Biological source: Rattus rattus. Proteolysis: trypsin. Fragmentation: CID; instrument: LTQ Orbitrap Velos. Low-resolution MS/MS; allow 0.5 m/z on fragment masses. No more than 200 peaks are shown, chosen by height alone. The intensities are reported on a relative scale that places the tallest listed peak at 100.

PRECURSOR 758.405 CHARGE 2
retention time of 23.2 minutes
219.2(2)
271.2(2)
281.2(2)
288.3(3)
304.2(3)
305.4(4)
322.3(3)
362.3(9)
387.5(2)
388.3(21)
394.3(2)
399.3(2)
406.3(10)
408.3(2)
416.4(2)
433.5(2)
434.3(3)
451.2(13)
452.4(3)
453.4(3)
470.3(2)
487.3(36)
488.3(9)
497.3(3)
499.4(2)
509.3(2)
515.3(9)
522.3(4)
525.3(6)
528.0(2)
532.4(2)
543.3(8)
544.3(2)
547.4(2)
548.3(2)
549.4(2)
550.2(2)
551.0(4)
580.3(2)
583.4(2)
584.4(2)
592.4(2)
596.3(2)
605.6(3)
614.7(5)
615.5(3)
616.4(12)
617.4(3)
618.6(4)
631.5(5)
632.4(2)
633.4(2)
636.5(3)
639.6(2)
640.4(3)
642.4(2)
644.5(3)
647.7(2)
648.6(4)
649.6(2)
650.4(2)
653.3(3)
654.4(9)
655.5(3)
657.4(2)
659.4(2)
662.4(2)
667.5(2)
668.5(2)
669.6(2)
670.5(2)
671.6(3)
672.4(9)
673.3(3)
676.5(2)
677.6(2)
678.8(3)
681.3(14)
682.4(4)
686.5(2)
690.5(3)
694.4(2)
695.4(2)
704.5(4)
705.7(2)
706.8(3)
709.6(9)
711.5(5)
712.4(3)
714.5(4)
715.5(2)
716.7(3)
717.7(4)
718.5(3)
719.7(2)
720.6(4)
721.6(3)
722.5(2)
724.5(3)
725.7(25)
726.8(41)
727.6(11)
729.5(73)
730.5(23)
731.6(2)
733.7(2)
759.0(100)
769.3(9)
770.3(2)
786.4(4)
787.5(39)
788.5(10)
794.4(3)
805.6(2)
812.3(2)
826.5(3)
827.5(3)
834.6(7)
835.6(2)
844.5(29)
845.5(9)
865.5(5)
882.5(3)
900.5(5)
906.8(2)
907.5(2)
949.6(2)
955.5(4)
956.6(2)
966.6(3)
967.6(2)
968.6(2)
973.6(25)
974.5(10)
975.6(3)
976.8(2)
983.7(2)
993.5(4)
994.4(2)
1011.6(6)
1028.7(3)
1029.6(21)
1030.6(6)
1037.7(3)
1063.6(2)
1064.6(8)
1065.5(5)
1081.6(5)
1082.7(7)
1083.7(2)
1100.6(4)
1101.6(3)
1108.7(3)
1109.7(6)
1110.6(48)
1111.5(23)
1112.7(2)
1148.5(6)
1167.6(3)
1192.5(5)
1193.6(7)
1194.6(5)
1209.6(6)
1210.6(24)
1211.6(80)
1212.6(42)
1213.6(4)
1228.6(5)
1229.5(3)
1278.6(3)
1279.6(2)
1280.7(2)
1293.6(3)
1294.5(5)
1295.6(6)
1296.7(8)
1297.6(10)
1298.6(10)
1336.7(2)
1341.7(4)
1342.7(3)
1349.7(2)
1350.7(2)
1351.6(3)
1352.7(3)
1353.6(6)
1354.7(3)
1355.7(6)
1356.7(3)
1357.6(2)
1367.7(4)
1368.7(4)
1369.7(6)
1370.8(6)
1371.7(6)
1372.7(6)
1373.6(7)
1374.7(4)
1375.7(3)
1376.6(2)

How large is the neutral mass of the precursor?
The calculation (m/z − 1.00728) × 2 returns 1514.795 Da.

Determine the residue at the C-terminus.
R, arginine.

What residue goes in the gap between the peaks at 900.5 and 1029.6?
Observed 129.1, residue mass 129.0, matched to glutamate (E).

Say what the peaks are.
288.3  y2 +IR
416.4  y3 +Q
487.3  y4 +A
616.4  y5 +E
729.5  y6 +I
844.5  y7 +D
973.6  y8 +E
1110.6  y9 +H
406.3  b1 +(+304.21)-T
543.3  b2 +H
672.4  b3 +E
787.5  b4 +D
900.5  b5 +I
1029.6  b6 +E
1100.6  b7 +A
1228.6  b8 +Q
1341.7  b9 +I
399.3  y3-NH3
470.3  y4-NH3
711.5  y6-H2O
955.5  y8-H2O
654.4  b3-H2O
769.3  b4-H2O
882.5  b5-H2O
1011.6  b6-H2O
1082.7  b7-H2O
1210.6  b8-H2O
1211.6  b8-NH3
515.3  a2 or b6++
488.3  y4 13C
544.3  b2 13C
617.4  y5 13C
655.5  b3-H2O 13C
673.3  b3 13C
730.5  y6 13C
770.3  b4-H2O 13C
788.5  b4 13C
845.5  y7 13C
974.5  y8 13C
1030.6  b6 13C
1083.7  b7-H2O 13C
1101.6  b7 13C
1111.5  y9 13C
1212.6  b8-NH3 13C
1229.5  b8 13C
1342.7  b9 13C

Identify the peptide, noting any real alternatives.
{"(+304.21)-THEDIEAQIR": 0.99}

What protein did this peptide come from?
Splicing factor 3B subunit 1 (Sf3b1, G3V7T6, Rattus norvegicus), residues 7 to 16 (other genes whose proteins hold it: 1).